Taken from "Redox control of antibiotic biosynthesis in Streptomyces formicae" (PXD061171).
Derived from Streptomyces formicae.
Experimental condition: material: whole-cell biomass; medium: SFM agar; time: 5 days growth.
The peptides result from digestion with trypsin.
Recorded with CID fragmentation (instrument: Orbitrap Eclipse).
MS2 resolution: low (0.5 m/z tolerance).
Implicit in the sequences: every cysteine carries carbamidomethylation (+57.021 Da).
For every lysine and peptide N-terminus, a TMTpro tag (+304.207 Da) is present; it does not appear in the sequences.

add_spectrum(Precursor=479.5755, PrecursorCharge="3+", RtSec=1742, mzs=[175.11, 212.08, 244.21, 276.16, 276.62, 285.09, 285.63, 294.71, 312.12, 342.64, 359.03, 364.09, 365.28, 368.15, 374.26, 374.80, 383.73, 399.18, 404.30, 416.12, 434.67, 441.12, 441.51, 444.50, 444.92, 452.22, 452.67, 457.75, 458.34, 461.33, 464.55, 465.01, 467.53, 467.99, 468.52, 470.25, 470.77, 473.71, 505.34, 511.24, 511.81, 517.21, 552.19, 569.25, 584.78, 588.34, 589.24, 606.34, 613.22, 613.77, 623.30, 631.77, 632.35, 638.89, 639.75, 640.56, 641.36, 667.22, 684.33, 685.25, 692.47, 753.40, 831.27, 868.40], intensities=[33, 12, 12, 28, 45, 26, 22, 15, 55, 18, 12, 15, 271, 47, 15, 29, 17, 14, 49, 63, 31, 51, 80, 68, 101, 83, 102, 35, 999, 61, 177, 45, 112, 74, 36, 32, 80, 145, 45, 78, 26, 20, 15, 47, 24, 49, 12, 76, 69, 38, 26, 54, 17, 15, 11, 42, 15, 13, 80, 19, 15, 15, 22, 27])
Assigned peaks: 175.11 (y1+), 312.12 (y2+), 441.12 (y3+), 569.25 (y4+), 285.09 (y4++), 684.33 (y5+), 831.27 (y6+), 416.12 (y6++), 404.30 (b1+), 505.34 (b2+), 606.34 (b3+), 753.40 (b4+), 868.40 (b5+), 434.67 (b5++), 631.77 (b8++), 588.34 (b3-H2O+), 473.71 (parent-H2O+++), 589.24 (b3-H2O+ isotope), 685.25 (y5+ isotope)
Peptide: VTTM[+15.9949]DQEHR
Estimated confidence: 0.99
Alternative assignments: n/a
Elemental formula: C52[13C]7H98N16[15N]2O21S; Share of listed intensity explained: 23%; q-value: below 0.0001; Protein match: DNA gyrase subunit B (gyrB, A0A291QCA5); Measured neutral mass: 1435.705 Da; Stretches of unproven order: none